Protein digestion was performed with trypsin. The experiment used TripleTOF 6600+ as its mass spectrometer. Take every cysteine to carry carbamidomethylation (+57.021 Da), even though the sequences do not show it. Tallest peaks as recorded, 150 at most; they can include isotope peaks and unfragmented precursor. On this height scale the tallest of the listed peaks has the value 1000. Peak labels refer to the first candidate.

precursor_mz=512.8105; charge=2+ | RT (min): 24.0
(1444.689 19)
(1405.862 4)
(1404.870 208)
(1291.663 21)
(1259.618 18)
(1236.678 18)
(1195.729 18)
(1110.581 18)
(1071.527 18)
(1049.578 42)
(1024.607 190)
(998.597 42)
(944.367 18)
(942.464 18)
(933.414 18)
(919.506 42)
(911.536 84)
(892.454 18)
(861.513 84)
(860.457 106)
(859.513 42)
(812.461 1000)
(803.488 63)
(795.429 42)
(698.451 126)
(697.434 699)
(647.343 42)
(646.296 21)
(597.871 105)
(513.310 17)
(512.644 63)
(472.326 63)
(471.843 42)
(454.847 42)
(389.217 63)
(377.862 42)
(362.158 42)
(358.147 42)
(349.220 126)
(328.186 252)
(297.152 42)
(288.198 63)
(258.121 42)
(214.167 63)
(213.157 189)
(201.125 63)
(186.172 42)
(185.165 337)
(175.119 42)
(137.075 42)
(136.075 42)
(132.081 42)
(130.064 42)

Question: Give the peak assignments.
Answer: y1 = 175.119 | y4 = 472.326 | y6 = 697.434 | y6 2+ = 349.220 | y7 = 812.461 | y8 = 911.536 | b2 = 213.157 | b3 = 328.186 | y7-NH3 = 795.429 | a2 = 185.165 | precursor = 1024.607

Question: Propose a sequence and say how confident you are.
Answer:
1. LVDPQALLR: 0.99

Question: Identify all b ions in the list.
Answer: b2 and b3.

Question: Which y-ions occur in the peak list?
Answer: y1, y4, y6, y7 and y8.